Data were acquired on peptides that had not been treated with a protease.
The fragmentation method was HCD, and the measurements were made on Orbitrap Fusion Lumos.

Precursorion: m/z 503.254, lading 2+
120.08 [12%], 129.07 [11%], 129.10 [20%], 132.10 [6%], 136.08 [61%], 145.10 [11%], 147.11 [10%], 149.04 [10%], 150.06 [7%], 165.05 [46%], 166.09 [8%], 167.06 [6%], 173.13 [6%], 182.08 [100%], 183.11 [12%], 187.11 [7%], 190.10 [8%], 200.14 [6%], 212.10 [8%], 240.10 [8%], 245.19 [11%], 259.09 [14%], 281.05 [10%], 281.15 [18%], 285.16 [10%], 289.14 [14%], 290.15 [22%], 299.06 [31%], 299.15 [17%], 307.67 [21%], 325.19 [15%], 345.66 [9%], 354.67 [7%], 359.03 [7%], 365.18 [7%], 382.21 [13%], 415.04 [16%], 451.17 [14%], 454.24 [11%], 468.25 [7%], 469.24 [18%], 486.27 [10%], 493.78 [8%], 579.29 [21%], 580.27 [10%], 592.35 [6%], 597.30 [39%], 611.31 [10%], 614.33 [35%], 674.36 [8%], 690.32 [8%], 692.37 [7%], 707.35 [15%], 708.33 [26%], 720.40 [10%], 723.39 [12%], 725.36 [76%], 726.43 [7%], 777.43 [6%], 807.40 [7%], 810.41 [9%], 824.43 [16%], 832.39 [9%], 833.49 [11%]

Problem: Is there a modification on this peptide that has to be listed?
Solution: Negative.

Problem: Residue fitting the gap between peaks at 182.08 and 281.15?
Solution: The gap is 99.07, which matches valine (V), residue mass 99.07.

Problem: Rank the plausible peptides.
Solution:
* NPLGSQQVY [confident]

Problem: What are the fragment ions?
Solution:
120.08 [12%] [?], 129.07 [11%] [?], 129.10 [20%] [?], 132.10 [6%] [?], 136.08 [61%] [immonium Y], 145.10 [11%] [?], 147.11 [10%] [?], 149.04 [10%] [?], 150.06 [7%] [?], 165.05 [46%] [?], 166.09 [8%] [?], 167.06 [6%] [?], 173.13 [6%] [?], 182.08 [100%] [y1], 183.11 [12%] [?], 187.11 [7%] [?], 190.10 [8%] [?], 200.14 [6%] [?], 212.10 [8%] [b2], 240.10 [8%] [?], 245.19 [11%] [?], 259.09 [14%] [?], 281.05 [10%] [?], 281.15 [18%] [y2], 285.16 [10%] [?], 289.14 [14%] [?], 290.15 [22%] [?], 299.06 [31%] [?], 299.15 [17%] [?], 307.67 [21%] [?], 325.19 [15%] [b3], 345.66 [9%] [?], 354.67 [7%] [?], 359.03 [7%] [?], 365.18 [7%] [b4-17], 382.21 [13%] [b4], 415.04 [16%] [?], 451.17 [14%] [?], 454.24 [11%] [?], 468.25 [7%] [?], 469.24 [18%] [b5], 486.27 [10%] [?], 493.78 [8%] [?], 579.29 [21%] [b6-18], 580.27 [10%] [b6-17], 592.35 [6%] [?], 597.30 [39%] [b6], 611.31 [10%] [int(PLGSQQ)], 614.33 [35%] [?], 674.36 [8%] [?], 690.32 [8%] [?], 692.37 [7%] [?], 707.35 [15%] [b7-18], 708.33 [26%] [b7-17], 720.40 [10%] [?], 723.39 [12%] [?], 725.36 [76%] [b7], 726.43 [7%] [?], 777.43 [6%] [?], 807.40 [7%] [b8-17], 810.41 [9%] [?], 824.43 [16%] [b8], 832.39 [9%] [?], 833.49 [11%] [?]

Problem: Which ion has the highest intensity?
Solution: The peak at m/z 182.08 is y1: the last residue (Y), charge 1+.